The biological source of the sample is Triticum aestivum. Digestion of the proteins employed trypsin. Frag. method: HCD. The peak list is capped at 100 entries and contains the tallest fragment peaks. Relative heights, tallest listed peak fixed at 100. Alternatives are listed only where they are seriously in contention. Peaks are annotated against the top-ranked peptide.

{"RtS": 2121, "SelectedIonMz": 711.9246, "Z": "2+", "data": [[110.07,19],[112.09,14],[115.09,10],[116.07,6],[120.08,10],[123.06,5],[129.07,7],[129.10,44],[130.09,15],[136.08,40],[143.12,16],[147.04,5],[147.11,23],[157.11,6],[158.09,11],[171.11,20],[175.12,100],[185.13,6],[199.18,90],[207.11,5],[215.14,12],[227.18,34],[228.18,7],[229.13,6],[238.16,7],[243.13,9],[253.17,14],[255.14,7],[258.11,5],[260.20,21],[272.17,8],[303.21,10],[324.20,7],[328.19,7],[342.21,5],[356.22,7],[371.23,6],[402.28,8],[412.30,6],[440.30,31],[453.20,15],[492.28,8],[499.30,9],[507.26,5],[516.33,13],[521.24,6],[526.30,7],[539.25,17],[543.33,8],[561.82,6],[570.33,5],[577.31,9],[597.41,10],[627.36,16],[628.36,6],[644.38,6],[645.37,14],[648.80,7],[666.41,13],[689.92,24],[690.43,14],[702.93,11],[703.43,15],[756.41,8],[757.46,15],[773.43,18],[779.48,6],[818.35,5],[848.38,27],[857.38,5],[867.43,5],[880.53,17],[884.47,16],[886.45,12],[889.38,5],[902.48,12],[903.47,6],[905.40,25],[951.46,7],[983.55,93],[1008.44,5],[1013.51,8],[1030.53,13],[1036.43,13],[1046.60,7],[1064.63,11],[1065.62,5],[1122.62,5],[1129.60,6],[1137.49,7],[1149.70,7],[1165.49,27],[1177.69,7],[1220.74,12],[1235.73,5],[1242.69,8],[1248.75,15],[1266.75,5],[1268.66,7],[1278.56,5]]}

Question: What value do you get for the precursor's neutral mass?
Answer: 1421.835 Da, obtained as 2 × (m/z − 1.00728).

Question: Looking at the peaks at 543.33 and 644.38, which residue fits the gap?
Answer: The gap comes to 101.05. The residue that fits is threonine (T), residue mass 101.05.

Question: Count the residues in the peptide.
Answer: Residues: 13.

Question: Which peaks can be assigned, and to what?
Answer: y1 +R = 175.12, y5 = 543.33, y6 +T = 644.38, y7 +L = 757.46, y9 +PE = 983.55, y9²⁺ = 492.28, y10²⁺ +R = 570.33, b2 +VA = 171.11, b4 +LR = 440.30, b6 +PE = 666.41, b7 +L = 779.48, b8 +T = 880.53, b10 +PS = 1064.63, b11 +L = 1177.69, b12 +A = 1248.75, y1-H2O = 157.11, y1-NH3 = 158.09, y2-NH3 = 229.13, y3-NH3 = 342.21, y5-NH3 = 526.30, y10-NH3 = 1122.62, y10-NH3²⁺ = 561.82, y11-NH3 = 1235.73, b10-H2O = 1046.60, a2 = 143.12, a4 = 412.30, a11 = 1149.70, a12 = 1220.74, p-H2O²⁺ = 702.93, p-NH3²⁺ = 703.43, imm. R-NH3 = 112.09

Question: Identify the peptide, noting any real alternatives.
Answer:
  VALRPELTPSLAR [strong]

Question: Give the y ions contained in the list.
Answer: y1, y5, y6, y7, y9 and y10.